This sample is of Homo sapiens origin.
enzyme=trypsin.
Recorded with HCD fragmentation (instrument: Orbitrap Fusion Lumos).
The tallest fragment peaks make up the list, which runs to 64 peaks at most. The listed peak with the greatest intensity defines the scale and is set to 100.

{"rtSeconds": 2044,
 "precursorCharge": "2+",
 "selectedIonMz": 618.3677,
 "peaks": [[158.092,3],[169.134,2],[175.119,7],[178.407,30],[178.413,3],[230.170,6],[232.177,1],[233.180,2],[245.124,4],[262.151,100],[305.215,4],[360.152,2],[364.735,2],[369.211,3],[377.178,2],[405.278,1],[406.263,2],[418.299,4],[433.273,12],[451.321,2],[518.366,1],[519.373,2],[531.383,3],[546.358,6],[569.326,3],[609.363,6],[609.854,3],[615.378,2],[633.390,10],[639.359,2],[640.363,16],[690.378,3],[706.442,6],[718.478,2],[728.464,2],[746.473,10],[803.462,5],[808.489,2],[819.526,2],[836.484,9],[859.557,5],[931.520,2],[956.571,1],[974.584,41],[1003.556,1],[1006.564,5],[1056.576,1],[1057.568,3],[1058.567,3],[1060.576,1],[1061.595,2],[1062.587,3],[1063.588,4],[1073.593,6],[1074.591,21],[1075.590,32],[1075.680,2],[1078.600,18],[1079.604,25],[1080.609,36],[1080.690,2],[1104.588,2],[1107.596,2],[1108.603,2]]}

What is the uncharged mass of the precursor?
Using (m/z − 1.00728) × 2, the mass is 1234.721 Da.

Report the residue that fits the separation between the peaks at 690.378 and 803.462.
The two peaks differ by 113.084; this matches leucine or isoleucine (L/I), residue mass 113.084.

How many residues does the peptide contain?
Its length is 8 residues.

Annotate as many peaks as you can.
y1 +R	175.119
y2 +S	262.151
y3 +D	377.178
y6 +SLL	690.378
y7 +L	803.462
b1 +[+304.2071]-Q	433.273
b2 +L	546.358
b3 +S	633.390
b4 +L	746.473
b5 +L	859.557
b6 +D	974.584
y1-NH3	158.092
y2-NH3	245.124
y3-NH3	360.152
b3-H2O	615.378
b4-H2O	728.464
b6-H2O	956.571
a1	405.278
a2	518.366
a4	718.478
prec-H2O++	609.363
prec-NH3++	609.854
whole tag	305.215

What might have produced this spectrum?
[+304.2071]-QLSLLDSR
Est. probability: 99%
Other possibilities: n/a

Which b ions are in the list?
b1, b2, b3, b4, b5 and b6.

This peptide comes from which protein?
Dystonin (DST, Q03001), residues 5474 to 5481.

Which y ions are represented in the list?
y1, y2, y3, y6 and y7.